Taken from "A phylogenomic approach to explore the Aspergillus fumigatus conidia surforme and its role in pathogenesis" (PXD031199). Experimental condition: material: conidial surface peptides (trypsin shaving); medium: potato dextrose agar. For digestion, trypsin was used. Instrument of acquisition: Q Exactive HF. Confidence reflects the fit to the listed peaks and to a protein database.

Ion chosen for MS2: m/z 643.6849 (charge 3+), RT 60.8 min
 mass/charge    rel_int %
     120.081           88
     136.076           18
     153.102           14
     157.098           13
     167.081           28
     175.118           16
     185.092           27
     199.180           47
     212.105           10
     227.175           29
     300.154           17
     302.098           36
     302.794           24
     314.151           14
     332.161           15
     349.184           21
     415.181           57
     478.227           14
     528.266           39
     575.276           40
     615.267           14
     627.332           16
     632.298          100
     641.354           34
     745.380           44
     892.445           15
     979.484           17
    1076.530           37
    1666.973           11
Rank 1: ILIDDAIVPSFLGPESSR (confidence 99%)
Error: +3.8 ppm
Explained intensity: 83%
Cleavages seen: 11 of 17
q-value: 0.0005
Labelled peaks:
F immonium: 120.081
int PS-CO: 157.098
int PS-H2O: 167.081
y1: 175.118
int PS: 185.092
a2: 199.180
b2: 227.175
int DAI: 300.154
int DDA: 302.098
y3-NH3: 332.161
y3: 349.184
int IDDA: 415.181
y4: 478.227
y5: 575.276
y6-NH3: 615.267
y6: 632.298
b6: 641.354
y7: 745.380
y8: 892.445
y9: 979.484
y10: 1076.530